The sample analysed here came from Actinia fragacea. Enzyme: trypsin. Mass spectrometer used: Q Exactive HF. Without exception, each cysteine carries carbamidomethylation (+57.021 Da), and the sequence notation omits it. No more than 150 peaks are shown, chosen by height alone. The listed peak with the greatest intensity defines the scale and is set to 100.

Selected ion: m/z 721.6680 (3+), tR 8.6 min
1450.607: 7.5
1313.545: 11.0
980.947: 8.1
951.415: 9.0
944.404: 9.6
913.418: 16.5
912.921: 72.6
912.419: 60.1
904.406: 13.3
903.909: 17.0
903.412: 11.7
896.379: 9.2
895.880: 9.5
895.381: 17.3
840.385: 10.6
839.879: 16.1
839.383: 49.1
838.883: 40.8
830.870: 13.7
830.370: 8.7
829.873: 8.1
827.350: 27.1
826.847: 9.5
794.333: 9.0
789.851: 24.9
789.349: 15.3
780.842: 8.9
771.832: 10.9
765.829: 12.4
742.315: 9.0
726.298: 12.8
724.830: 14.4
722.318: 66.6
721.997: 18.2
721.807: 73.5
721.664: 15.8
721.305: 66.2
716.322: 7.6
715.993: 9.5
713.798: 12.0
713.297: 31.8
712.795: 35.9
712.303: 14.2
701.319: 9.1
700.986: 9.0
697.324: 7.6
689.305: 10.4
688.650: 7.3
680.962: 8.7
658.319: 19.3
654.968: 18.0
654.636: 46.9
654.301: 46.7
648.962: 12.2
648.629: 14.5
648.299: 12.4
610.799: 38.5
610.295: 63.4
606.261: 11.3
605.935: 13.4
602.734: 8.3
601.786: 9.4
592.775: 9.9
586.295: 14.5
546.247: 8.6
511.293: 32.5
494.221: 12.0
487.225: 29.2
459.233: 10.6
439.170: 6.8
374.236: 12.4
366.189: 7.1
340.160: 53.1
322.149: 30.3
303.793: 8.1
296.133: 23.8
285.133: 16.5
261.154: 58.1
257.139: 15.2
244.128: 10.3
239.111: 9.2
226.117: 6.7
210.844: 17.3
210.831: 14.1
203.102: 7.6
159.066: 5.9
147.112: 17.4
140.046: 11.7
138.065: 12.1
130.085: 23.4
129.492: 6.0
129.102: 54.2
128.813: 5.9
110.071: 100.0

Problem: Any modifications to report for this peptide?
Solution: None to report.

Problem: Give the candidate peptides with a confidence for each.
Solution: TTHFVEGGDHGNREDHINK - very strong

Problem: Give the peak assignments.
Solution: 147.112 -> y1; 261.154 -> y2; 374.236 -> y3; 511.293 -> y4; 610.295 -> y10++; 724.830 -> y13++; 789.349 -> y14++; 838.883 -> y15++; 912.419 -> y16++; 980.947 -> y17++; 654.301 -> y17+++; 203.102 -> b2; 340.160 -> b3; 487.225 -> b4; 586.295 -> b5; 944.404 -> b9; 826.847 -> b15++; 895.381 -> b16++; 129.102 -> y1-H2O; 130.085 -> y1-NH3; 244.128 -> y2-NH3; 601.786 -> y10-NH3++; 780.842 -> y14-NH3++; 829.873 -> y15-H2O++; 903.412 -> y16-H2O++; 903.909 -> y16-NH3++; 322.149 -> b3-H2O; 697.324 -> b6-H2O; 459.233 -> a4; 715.993 -> prec-NH3+++; 721.664 -> prec+++; 239.111 -> TH internal; 257.139 -> HF-CO internal; 285.133 -> HF internal; 110.071 -> H immonium; 610.799 -> y10++ isotope; 654.636 -> y17+++ isotope; 654.968 -> y17+++ 2nd isotope; 716.322 -> prec-NH3+++ isotope; 721.997 -> prec+++ isotope; 789.851 -> y14++ isotope; 830.370 -> y15-H2O++ isotope; 830.870 -> y15-H2O++ 2nd isotope; 839.383 -> y15++ isotope; 839.879 -> y15++ 2nd isotope; 840.385 -> y15++ 3rd isotope; 895.880 -> b16++ isotope; 896.379 -> b16++ 2nd isotope; 904.406 -> y16-NH3++ isotope; 912.921 -> y16++ isotope; 913.418 -> y16++ 2nd isotope